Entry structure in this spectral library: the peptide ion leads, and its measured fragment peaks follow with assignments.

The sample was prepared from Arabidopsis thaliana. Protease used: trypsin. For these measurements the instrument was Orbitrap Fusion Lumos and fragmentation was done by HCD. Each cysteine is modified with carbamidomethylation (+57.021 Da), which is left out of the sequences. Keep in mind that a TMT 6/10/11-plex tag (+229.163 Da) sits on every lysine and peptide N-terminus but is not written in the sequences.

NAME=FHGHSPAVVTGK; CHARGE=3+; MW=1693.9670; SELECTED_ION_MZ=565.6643
"Ion m/z","rel. int.","Ion"
"110.071","11","immonium H"
"141.102","8","internal PA-CO"
"167.093","3",""
"169.097","24","internal PA"
"171.149","2",""
"178.314","6",""
"179.093","2",""
"185.092","3","internal SP"
"225.099","3","internal HS"
"230.171","23","intact tag"
"240.171","5",""
"248.181","2",""
"256.130","11","internal SPA"
"268.166","17","internal PAV"
"327.203","3",""
"339.240","3",""
"340.696","42",""
"349.245","3","a1"
"354.693","19","b4++"
"367.234","3","internal PAVV"
"375.207","9",""
"376.277","13","y1"
"377.239","10","b1"
"380.198","3",""
"383.204","7",""
"384.212","13",""
"389.204","38","b5-H2O++"
"398.209","52","b5++"
"423.733","9",""
"431.731","10",""
"433.298","50","y2"
"437.731","13","b6-H2O++"
"446.736","17","b6++"
"459.252","4",""
"468.257","9",""
"473.249","15","b7-H2O++"
"482.255","44","b7++"
"486.304","5","a2"
"508.786","9",""
"514.299","16","b2"
"516.812","7",""
"517.791","13",""
"522.783","7","b8-H2O++"
"525.816","3",""
"531.326","3",""
"531.789","10","b8++"
"534.346","100","y3"
"559.661","3","parent-H2O+++"
"571.320","28","b3"
"598.345","3",""
"615.402","3","y4-H2O"
"633.414","63","y4"
"680.383","13","a4"
"708.379","20","b4"
"732.482","25","y5"
"765.399","2",""
"767.416","10","a5"
"777.400","11","b5-H2O"
"795.410","20","b5"
"803.519","13","y6"
"900.572","22","y7"
"972.508","5",""
"973.505","9",""
"987.603","4","y8"
$$$$
Confidence in the match: 99%

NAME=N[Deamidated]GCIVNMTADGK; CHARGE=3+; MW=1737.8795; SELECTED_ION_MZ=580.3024
"Ion m/z","rel. int.","Ion"
"110.071","4",""
"136.076","4",""
"145.097","4",""
"170.092","4",""
"178.306","13",""
"178.316","12",""
"214.119","10","internal VN"
"215.085","3","internal MT-H2O"
"218.096","4","internal NM-CO"
"230.170","23","intact tag"
"233.095","3","internal MT"
"246.091","6","internal NM"
"248.181","15",""
"260.166","3",""
"284.124","3",""
"324.173","7",""
"329.128","11",""
"338.171","7",""
"345.197","16","b1"
"367.230","7",""
"376.201","5",""
"376.276","20","y1"
"387.705","11",""
"411.170","4",""
"419.246","3",""
"424.251","8",""
"433.298","75","y2"
"468.278","11",""
"471.241","7",""
"510.247","8",""
"530.315","4","y3-H2O"
"534.254","4","a3"
"534.347","4",""
"548.325","69","y3"
"562.250","66","b3"
"564.357","3",""
"576.328","3",""
"584.328","4",""
"601.352","4","y4-H2O"
"619.362","67","y4"
"640.849","4",""
"641.352","5",""
"642.378","5",""
"647.339","25","a4"
"671.342","3",""
"672.347","5",""
"675.334","100","b4"
"697.893","7",""
"702.403","4","y5-H2O"
"720.411","44","y5"
"746.406","9","a5"
"747.914","4",""
"748.416","8",""
"774.403","48","b5"
"805.442","7",""
"812.445","9",""
"832.476","5",""
"851.450","12","y6"
"860.451","6","a6"
"888.446","54","b6"
"904.508","4",""
"948.472","4","y7-NH3"
"965.491","14","y7"
"1019.485","6","b7"
$$$$
Confidence in the match: 99%

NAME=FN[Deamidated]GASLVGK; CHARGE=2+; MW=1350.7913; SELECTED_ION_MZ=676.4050
"Ion m/z","rel. int.","Ion"
"120.081","23","immonium F"
"136.076","8",""
"147.076","32",""
"175.119","9",""
"175.157","5",""
"176.160","5",""
"178.313","21",""
"213.087","7",""
"221.128","8",""
"230.170","80","intact tag"
"294.145","17",""
"301.244","5",""
"307.216","6",""
"317.203","7",""
"329.239","24",""
"333.214","12",""
"349.244","11","a1"
"368.732","8",""
"376.276","23","y1"
"377.240","14","b1"
"414.329","5",""
"433.298","50","y2"
"442.324","66",""
"464.272","45","a2"
"490.320","5",""
"492.267","58","b2"
"515.192","5",""
"532.367","30","y3"
"549.289","8","b3"
"549.361","23",""
"577.356","100",""
"592.330","11","a4"
"596.398","10",""
"620.326","17","b4"
"645.453","11","y4"
"648.430","12",""
"665.420","15",""
"667.399","20","parent-H2O++"
"688.374","6",""
"707.358","27","b5"
"728.434","5",""
"732.483","17","y5"
"756.429","20",""
"787.443","6",""
"792.449","12","a6"
"802.431","8","b6-H2O"
"803.522","9","y6"
"820.441","33","b6"
"826.409","5",""
"827.469","10",""
"860.542","56","y7"
"919.512","37","b7"
"956.511","12",""
"975.569","25","y8"
"976.560","9",""
"994.546","9",""
"1039.548","11",""
"1057.557","8",""
"1110.558","5",""
"1122.636","18",""
"1176.651","9",""
"1178.662","7",""
"1193.675","33",""
"1194.674","92",""
$$$$
Confidence in the match: 99%

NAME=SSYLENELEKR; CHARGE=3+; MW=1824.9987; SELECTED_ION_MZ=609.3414
"Ion m/z","rel. int.","Ion"
"110.071","7",""
"136.076","23","immonium Y"
"175.119","24","y1"
"178.307","42",""
"178.317","16",""
"221.084","5",""
"230.171","44","intact tag"
"239.095","19",""
"247.129","5",""
"255.145","6",""
"266.693","35","y2++"
"272.172","5",""
"285.010","12",""
"299.062","18",""
"315.261","5",""
"317.203","5","b1"
"355.071","89",""
"376.277","24",""
"387.756","11","y4++"
"415.036","5",""
"418.997","7",""
"447.315","6",""
"500.786","8","y6-NH3++"
"504.335","7",""
"509.300","26","y6++"
"515.353","7","y2-NH3"
"544.330","12",""
"545.316","9",""
"567.299","18","b3"
"577.850","9",""
"578.352","83",""
"578.400","6",""
"603.340","17","parent-H2O+++"
"616.316","11",""
"617.341","41",""
"644.394","10","y3-NH3"
"671.397","8",""
"680.383","16","b4"
"701.370","9",""
"711.895","5","y9++"
"719.381","14",""
"730.386","6",""
"755.413","16","y10++"
"784.478","8",""
"798.931","13",""
"809.426","20","b5"
"812.445","5",""
"813.451","6",""
"825.936","6",""
"826.447","23","b10++"
"834.444","28",""
"834.947","100",""
"836.032","5",""
"874.489","5",""
"882.449","6",""
"923.470","10","b6"
"925.544","5",""
"939.457","5",""
"944.503","6",""
"996.482","9",""
"1052.511","17","b7"
"1060.642","7",""
"1110.527","9",""
"1294.641","9","b9"
$$$$
Confidence in the match: 99%

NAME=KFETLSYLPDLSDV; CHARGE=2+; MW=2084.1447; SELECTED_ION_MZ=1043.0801
"Ion m/z","rel. int.","Ion"
"136.076","6","immonium Y"
"178.311","27",""
"213.087","37",""
"230.170","34","intact tag"
"316.151","5","internal DLS"
"326.172","22","internal LPD"
"342.130","20",""
"360.141","13",""
"376.277","30",""
"395.193","6",""
"413.204","9","internal PDLS"
"432.274","10",""
"482.798","16",""
"489.361","9",""
"510.220","7",""
"525.343","6",""
"528.231","18","internal PDLSD"
"539.341","30",""
"568.860","9",""
"573.852","39",""
"582.356","9",""
"582.857","100",""
"587.430","11","b1"
"602.445","17",""
"641.387","9",""
"645.311","17","y6"
"650.391","33",""
"655.385","54","b7-H2O++"
"663.890","7",""
"664.389","67","b7++"
"685.374","10",""
"700.488","24",""
"701.510","8",""
"706.933","11",""
"720.931","39","b8++"
"806.529","35",""
"814.601","8",""
"826.971","18","b10++"
"863.546","13","b3"
"880.547","6",""
"908.543","20",""
"911.540","9",""
"927.681","9",""
"964.589","14","b4"
"1010.610","11",""
"1033.638","5",""
"1049.678","10","a5"
"1077.673","20","b5"
"1123.693","8",""
"1146.695","10","b6-H2O"
"1157.589","15",""
"1164.705","32","b6"
"1270.675","8",""
"1299.771","19","a7"
"1309.757","21","b7-H2O"
"1327.768","32","b7"
"1383.759","7",""
"1412.857","9","a8"
"1440.852","23","b8"
"1454.918","5",""
"1482.831","8",""
"1595.909","8",""
"1612.041","10",""
"1926.996","5",""
$$$$
Confidence in the match: 99%